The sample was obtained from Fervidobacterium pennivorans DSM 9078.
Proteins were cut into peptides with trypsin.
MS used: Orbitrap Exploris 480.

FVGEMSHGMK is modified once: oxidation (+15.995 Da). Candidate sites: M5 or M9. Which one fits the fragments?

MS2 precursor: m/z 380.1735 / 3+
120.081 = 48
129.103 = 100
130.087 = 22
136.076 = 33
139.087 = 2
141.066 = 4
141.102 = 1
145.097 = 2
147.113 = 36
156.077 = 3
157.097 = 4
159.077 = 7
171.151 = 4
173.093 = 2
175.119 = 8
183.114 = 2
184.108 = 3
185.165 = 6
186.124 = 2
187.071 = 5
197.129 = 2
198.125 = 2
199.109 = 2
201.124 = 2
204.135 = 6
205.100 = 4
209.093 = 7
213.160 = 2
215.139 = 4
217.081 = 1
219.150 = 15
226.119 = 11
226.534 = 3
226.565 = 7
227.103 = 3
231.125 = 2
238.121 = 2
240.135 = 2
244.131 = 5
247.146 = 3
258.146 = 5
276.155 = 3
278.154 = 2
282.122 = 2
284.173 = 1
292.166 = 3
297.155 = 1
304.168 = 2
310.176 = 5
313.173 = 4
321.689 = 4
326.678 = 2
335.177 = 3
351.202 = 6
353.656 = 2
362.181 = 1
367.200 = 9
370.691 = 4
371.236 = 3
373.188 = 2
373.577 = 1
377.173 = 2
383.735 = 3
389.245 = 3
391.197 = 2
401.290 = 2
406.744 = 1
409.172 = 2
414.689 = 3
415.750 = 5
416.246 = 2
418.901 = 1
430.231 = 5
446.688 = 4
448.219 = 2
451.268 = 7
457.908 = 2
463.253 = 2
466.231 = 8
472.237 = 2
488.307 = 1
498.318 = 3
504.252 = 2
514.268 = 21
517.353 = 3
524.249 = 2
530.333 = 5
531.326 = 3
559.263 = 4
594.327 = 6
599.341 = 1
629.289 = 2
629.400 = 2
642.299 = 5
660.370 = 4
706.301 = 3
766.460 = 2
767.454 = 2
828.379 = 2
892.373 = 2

FVGEM(ox)SHGMK, with M5 as the site. ion(s): y2 at 278.154, y3 at 335.177 and y5 at 559.263 | fits: M5 | does not fit: M9.

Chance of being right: 0.99
Ions assigned:
m/z 120.081: imm(F)
m/z 129.103: y1-H2O
m/z 130.087: y1-NH3
m/z 147.113: y1
m/z 219.150: a2
m/z 247.146: b2
m/z 278.154: y2
m/z 282.122: internal-SHG
m/z 304.168: b3
m/z 335.177: y3
m/z 353.656: y6++
m/z 409.172: y7-H2O++
m/z 414.689: y8-CH4SO++
m/z 446.688: y8++
m/z 472.237: y4
m/z 559.263: y5
m/z 706.301: y6
m/z 892.373: y8
Probably co-isolated: KIKHVEIIR/3 at m/z 379.25, with y1 175.119, y3 401.290, y4 530.333, y5 629.400, y6 766.460